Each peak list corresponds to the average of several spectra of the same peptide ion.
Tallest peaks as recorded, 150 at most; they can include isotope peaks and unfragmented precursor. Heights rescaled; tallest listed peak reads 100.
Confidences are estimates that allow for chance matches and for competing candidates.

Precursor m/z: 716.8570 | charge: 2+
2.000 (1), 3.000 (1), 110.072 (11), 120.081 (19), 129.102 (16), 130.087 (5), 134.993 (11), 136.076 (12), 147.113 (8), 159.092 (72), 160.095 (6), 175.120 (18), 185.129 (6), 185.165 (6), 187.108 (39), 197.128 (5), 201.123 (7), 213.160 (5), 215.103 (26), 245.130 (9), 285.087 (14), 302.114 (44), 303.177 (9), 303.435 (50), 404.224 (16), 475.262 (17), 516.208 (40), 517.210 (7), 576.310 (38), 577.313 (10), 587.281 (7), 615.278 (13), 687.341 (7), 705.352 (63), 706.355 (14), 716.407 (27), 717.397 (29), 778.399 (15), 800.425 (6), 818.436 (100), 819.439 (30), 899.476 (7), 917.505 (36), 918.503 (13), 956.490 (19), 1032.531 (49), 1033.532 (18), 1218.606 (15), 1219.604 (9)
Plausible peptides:
1. DVWDVLETATGAR: 99%
Intensity explained: 73% | Backbone bonds with an ion: 10 of 12 | Residues whose order the peaks leave open: D1-V2, G11-A12
Fragment assignments: y8 at 818.436, immonium W at 159.092, y7 at 705.352, y10 at 1032.531, int(WD) at 302.114, b4 at 516.208, a2 at 187.108, y6 at 576.310, y9 at 917.505, y8 13C at 819.439, b2 at 215.103, y1 at 175.120, y10 13C at 1033.532, y5 at 475.262, y4 at 404.224, y11 at 1218.606, y7 13C at 706.355, y9 13C at 918.503, b5 at 615.278, y6 13C at 577.313, y3 at 303.177, y11 13C at 1219.604, b4 13C at 517.210, y7-H2O at 687.341, a5 at 587.281, int(VL-CO) at 185.165, y8-H2O at 800.425, immonium W 13C at 160.095, int(VL) at 213.160

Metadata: This one is from Escherichia coli. Peptide fragmentation: HCD.